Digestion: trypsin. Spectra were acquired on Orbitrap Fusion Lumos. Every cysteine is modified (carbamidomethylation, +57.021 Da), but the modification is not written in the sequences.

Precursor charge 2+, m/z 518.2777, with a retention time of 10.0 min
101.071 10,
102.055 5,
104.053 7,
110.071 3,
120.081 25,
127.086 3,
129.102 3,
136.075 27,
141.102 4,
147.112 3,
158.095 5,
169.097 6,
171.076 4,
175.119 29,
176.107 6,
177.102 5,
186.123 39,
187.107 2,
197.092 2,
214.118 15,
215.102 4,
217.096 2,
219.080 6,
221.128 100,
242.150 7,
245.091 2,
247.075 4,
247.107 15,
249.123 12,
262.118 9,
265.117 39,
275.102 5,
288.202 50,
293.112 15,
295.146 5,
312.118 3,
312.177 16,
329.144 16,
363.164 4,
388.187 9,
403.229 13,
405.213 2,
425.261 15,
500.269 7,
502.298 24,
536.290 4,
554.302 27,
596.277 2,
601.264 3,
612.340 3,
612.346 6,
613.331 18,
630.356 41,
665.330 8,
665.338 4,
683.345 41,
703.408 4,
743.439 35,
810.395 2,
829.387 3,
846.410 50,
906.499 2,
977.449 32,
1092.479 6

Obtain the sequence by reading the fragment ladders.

Precursor m/z 518.2777 at 2+ works out to 1034.541 Da neutral mass.

The y ions, taken from the C-terminus, build up from water plus a proton (19.018):
y1 175.119: +156.101 = R
y2 288.202: +113.083 = L/I
y3 403.229: +115.027 = D
y4 502.298: +99.069 = V
y5 630.356: +128.058 = Q
y6 743.439: +113.083 = L/I
y7 906.499: +163.060 = Y
From: last y ion; to: whole peptide (MH+); difference: 129.05 = E

The peptide that matches is EYLQVDLR, with a calculated mass of 1034.540 Da. The mass differences alone cannot distinguish L from I.

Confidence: 99%
Annotation:
| m/z | ion |
|---|---|
| 288.202 | y2 |
| 630.356 | y5 |
| 265.117 | a2 |
| 743.439 | y6 |
| 175.119 | y1 |
| 136.075 | imm(Y) |
| 502.298 | y4 |
| 613.331 | y5-NH3 |
| 293.112 | b2 |
| 403.229 | y3 |
| 101.071 | imm(Q) |
| 388.187 | b3-H2O |
| 612.346 | y5-H2O |
| 102.055 | a1 |
| 275.102 | b2-H2O |
| 405.213 | YLQ internal |
| 906.499 | y7 |